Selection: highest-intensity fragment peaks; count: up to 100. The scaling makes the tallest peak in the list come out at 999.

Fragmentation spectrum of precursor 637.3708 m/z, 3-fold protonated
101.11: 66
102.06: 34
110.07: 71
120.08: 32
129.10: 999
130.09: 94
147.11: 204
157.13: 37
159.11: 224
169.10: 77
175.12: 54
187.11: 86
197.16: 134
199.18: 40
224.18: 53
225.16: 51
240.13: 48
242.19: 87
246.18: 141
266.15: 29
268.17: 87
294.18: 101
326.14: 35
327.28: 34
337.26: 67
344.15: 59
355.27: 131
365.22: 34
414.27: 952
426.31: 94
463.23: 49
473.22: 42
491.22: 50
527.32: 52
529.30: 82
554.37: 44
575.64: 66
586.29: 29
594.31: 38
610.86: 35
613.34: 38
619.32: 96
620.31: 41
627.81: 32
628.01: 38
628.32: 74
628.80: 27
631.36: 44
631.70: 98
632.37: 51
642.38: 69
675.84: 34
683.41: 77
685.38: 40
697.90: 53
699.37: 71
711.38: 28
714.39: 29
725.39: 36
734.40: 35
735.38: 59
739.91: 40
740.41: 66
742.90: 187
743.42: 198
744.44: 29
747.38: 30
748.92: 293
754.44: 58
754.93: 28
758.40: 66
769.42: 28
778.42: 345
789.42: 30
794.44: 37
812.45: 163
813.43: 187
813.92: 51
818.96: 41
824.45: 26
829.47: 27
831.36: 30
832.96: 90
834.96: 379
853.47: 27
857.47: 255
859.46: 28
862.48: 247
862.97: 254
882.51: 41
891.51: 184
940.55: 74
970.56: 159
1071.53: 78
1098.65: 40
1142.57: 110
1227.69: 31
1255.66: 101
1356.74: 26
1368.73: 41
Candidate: KLIAGAEEKLNTLDPAVK
Posterior probability: 0.99
Modifications: none
Formula: C85H148N22O27
Calculated monoisotopic mass: 1909.0884 Da
Precursor mass error: +1.1 ppm
Matched intensity: 64%
Bond coverage: 16 of 17
Protein match: Mammalian cell entry related domain protein (Amuc_0161, B2ULW1)
Location: 238-255
Protein's organism: Akkermansia muciniphila
Precursor neutral mass: 1909.091 Da
Order not shown by the fragments: N11-T12
Peak identities: 101.11 is a1 | 102.06 is E immonium | 129.10 is y1-18 | 130.09 is y1-17 | 147.11 is y1 | 159.11 is y3^2 | 169.10 is int. PA | 224.18 is b2-18 | 225.16 is b2-17 | 242.19 is b2 | 246.18 is y2 | 268.17 is int. PAV | 327.28 is a3 | 337.26 is b3-18 | 355.27 is b3 | 414.27 is y4 | 426.31 is b4 | 527.32 is b10^2 | 529.30 is y5 | 554.37 is b6 | 631.70 is precursor-17^3 | 642.38 is y6 | 683.41 is b7 | 714.39 is y13^2 | 739.91 is b14-18^2 | 740.41 is b14-17^2 | 742.90 is y14^2 | 748.92 is b14^2 | 769.42 is y15-18^2 | 778.42 is y15^2 | 794.44 is b8-18 | 812.45 is b8 | 824.45 is b16-17^2 | 832.96 is b16^2 | 834.96 is y16^2 | 857.47 is y8 | 882.51 is b17^2 | 891.51 is y17^2 | 940.55 is b9 | 970.56 is y9 | 1098.65 is y10 | 1227.69 is y11 | 1356.74 is y12

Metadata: Sample: Akkermansia muciniphila ATCC BAA-835. Conditions of this sample: strain: MucT (ATCC BAA-835); material: cells; medium: basal medium; treatment: vehicle control; time: 21 h. Proteins were proteolysed with trypsin. Acquisition details: instrument Orbitrap Exploris 480, fragmentation HCD.